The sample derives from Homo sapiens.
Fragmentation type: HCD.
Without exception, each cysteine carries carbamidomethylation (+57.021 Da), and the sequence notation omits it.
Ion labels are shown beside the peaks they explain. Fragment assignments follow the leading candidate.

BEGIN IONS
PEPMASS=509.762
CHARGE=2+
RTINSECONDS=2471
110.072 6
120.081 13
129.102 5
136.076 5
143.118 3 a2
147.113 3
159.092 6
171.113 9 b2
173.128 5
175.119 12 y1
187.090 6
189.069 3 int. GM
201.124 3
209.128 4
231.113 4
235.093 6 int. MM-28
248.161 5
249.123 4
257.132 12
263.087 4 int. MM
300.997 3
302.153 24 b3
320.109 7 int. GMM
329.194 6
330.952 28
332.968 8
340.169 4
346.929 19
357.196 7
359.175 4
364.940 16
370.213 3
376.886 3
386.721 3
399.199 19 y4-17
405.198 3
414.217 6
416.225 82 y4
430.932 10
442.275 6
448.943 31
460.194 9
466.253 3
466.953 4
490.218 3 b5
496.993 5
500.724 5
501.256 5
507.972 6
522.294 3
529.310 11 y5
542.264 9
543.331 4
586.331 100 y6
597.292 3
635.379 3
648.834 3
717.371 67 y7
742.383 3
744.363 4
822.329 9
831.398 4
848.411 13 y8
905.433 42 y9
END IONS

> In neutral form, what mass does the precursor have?
That works out to 1017.509 Da: (m/z − 1.00728) × 2.

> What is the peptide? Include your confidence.
  LGMMGLPGSR [0.99]

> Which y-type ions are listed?
y1, y4, y5, y6, y7, y8 and y9.

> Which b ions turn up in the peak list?
b2, b3 and b5.

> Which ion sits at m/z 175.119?
m/z 175.119: y1, the last residue (R), charge 1+.

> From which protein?
Acetylcholinesterase collagenic tail peptide (COLQ, Q9Y215), residues 161 to 170.